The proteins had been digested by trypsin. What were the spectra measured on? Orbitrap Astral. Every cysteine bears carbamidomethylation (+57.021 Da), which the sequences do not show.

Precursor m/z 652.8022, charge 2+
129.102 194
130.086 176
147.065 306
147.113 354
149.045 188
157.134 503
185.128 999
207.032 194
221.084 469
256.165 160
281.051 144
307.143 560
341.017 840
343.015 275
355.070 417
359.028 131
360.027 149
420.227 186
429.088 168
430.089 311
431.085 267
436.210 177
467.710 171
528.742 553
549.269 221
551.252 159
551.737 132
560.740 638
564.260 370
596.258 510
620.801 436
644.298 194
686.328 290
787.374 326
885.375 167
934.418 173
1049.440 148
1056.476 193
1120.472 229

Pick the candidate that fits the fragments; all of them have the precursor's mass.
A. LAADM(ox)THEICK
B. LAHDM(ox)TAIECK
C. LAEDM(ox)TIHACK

Choice A (LAADM(ox)THEICK).

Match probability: 99%
Labelled peaks: 147.113 [y1], 307.143 [y2], 420.227 [y3], 549.269 [y4], 686.328 [y5], 787.374 [y6], 934.418 [y7], 467.710 [y7 2+], 1049.440 [y8], 1120.472 [y9], 560.740 [y9 2+], 596.258 [y10 2+], 185.128 [b2], 256.165 [b3], 885.375 [b8], 129.102 [y1-H2O], 130.086 [y1-NH3], 1056.476 [y9-CH4SO], 528.742 [y9-CH4SO 2+], 551.737 [y9-H2O 2+], 564.260 [y10-CH4SO 2+], 157.134 [a2], 620.801 [p-CH4SO 2+]